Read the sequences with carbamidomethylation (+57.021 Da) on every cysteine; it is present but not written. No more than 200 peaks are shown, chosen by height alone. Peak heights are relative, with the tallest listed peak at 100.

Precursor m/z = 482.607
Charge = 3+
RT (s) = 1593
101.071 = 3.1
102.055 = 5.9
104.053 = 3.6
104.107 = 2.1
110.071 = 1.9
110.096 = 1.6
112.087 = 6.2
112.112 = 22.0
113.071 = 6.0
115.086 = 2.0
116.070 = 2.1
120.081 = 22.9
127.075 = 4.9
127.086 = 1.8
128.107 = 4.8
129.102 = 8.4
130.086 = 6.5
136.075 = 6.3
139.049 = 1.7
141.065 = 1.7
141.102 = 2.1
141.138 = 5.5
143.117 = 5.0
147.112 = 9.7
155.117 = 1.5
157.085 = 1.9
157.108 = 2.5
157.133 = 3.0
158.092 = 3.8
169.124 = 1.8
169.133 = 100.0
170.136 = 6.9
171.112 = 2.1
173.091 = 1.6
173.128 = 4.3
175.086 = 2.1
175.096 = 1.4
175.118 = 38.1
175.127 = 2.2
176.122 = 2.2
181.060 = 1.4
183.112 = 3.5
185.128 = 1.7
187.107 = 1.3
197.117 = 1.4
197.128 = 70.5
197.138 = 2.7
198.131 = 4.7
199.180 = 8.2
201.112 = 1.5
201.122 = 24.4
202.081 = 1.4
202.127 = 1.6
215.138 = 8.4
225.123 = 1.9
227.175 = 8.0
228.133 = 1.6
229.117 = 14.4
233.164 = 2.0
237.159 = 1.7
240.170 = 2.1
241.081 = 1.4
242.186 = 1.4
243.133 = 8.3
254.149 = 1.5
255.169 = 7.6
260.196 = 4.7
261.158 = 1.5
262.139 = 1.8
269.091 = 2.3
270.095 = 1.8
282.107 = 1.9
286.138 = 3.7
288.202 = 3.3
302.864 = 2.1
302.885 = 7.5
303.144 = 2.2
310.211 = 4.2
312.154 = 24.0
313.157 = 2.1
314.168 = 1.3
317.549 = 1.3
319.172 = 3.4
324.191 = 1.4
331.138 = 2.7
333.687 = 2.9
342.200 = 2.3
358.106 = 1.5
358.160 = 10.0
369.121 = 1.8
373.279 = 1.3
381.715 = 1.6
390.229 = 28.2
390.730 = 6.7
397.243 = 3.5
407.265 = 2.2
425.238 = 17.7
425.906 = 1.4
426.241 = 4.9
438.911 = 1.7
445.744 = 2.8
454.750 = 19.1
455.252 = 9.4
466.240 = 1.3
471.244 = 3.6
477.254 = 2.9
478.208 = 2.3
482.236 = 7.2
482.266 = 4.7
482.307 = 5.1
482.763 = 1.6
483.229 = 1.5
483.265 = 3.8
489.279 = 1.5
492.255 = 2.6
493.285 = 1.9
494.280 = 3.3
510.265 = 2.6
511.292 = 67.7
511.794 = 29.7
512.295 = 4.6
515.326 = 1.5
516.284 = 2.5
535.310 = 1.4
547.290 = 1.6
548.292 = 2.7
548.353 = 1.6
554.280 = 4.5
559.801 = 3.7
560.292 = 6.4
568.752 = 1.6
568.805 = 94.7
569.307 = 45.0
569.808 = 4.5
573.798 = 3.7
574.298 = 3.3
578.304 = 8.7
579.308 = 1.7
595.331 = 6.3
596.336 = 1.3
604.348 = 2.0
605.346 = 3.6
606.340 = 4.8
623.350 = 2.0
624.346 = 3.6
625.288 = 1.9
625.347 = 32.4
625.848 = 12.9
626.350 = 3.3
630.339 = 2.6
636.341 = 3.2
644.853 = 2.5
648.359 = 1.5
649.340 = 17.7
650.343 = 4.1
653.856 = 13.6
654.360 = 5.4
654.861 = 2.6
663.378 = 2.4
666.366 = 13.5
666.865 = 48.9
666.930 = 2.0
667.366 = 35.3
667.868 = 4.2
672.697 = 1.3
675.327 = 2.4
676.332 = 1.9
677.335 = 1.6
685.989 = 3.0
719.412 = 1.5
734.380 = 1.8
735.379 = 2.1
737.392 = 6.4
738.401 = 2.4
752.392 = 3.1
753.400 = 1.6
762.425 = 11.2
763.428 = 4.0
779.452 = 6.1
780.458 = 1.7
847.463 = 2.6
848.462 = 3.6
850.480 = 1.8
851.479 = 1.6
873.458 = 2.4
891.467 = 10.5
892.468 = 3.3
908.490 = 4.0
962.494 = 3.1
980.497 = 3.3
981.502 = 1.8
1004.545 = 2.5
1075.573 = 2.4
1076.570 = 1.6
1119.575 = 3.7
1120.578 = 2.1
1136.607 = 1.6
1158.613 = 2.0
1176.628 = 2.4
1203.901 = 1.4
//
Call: (+26)-LGLDIEIATYRR
P(correct): 0.85
Calculated mass: 1444.8038 Da
Protein: Keratin, type II cuticular Hb2 (Krt82, Q99M74)
Protein positions: 409-420
Protein's organism: Mus musculus
Neutral mass: 1444.799 Da
Identified fragments:
102.055  immonium E
112.087  immonium R-17
112.112  a(1)
136.075  immonium Y
143.117  int GL-28
157.108  y(1)-18
157.133  int IA-28
158.092  y(1)-17
169.133  a(2)
170.136  a(2)+i
171.112  int GL
173.091  int AT
175.118  y(1)
176.122  y(1)+i
185.128  int IA
197.128  b(2)
198.131  b(2)+i
201.122  int LD-28
202.127  int LD-28+i
215.138  int IE-28
225.123  int IE-18
229.117  int LD
243.133  int IE
286.138  int GLD
310.211  b(3)
314.168  int EIA
333.687  y(5)(2+)
342.200  int LDI
358.160  int DIE
381.715  y(6)-17(2+)
390.229  y(6)(2+)
390.730  y(6)(2+)+i
397.243  a(4)
425.238  b(4)
426.241  b(4)+i
445.744  y(7)-18(2+)
454.750  y(7)(2+)
455.252  y(7)(2+)+i
471.244  int LDIE
477.254  y(3)-17
492.255  int ATYR
494.280  y(3)
511.292  y(8)(2+)
511.794  y(8)(2+)+i
512.295  y(8)(2+)+2i
559.801  y(9)-18(2+)
560.292  y(9)-17(2+)
568.805  y(9)(2+)
569.307  y(9)(2+)+i
569.808  y(9)(2+)+2i
578.304  y(4)-17
579.308  y(4)-17+i
595.331  y(4)
596.336  y(4)+i
625.347  y(10)(2+)
625.848  y(10)(2+)+i
626.350  y(10)(2+)+2i
644.853  y(11)-18(2+)
648.359  y(5)-18
649.340  y(5)-17
650.343  y(5)-17+i
653.856  y(11)(2+)
654.360  y(11)(2+)+i
654.861  y(11)(2+)+2i
666.366  y(5)
779.452  y(6)
780.458  y(6)+i
891.467  y(7)-17
892.468  y(7)-17+i
908.490  y(7)
1004.545  y(8)-17
1119.575  y(9)-17
1120.578  y(9)-17+i
1136.607  y(9)

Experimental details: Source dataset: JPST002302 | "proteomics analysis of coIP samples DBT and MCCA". The sample under study is from Mus musculus. Recorded for this sample: genotype: wild type; treatment: anti-MCCA antibody pull-down. Proteolytic enzyme: trypsin. Instrument used: Q Exactive. Fragmentation used: HCD.